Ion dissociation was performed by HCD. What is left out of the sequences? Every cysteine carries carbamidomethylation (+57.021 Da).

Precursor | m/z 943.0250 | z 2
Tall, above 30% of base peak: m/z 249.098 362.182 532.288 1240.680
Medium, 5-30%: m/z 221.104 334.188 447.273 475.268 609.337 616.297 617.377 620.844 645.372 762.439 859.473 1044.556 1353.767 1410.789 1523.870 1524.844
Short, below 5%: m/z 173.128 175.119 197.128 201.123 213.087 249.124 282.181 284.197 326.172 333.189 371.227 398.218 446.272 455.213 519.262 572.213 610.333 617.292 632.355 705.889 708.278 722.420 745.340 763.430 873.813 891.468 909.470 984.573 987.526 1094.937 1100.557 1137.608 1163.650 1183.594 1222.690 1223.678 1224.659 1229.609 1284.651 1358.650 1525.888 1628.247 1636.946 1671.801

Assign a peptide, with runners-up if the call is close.
[Gln->pyro-Glu]-QHILGLPVGQHIYLSAR - 0.99

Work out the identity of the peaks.
| m/z | ion |
|---|---|
| 173.128 | int LS-CO |
| 175.119 | y1 |
| 197.128 | int PV |
| 201.123 | int LS |
| 221.104 | a2 |
| 249.098 | b2 |
| 284.197 | int ILG |
| 333.189 | y3 |
| 334.188 | a3 |
| 362.182 | b3 |
| 446.272 | y4 |
| 447.273 | a4 |
| 475.268 | b4 |
| 532.288 | b5 |
| 609.337 | y5 |
| 617.377 | a6 |
| 620.844 | y11²⁺ |
| 632.355 | int PVGQHI |
| 645.372 | b6 |
| 705.889 | y13²⁺ |
| 722.420 | y6 |
| 762.439 | y14²⁺ |
| 859.473 | y7 |
| 1044.556 | y9 |
| 1240.680 | y11 |
| 1353.767 | y12 |
| 1410.789 | y13 |
| 1523.870 | y14 |
| 1636.946 | y15 |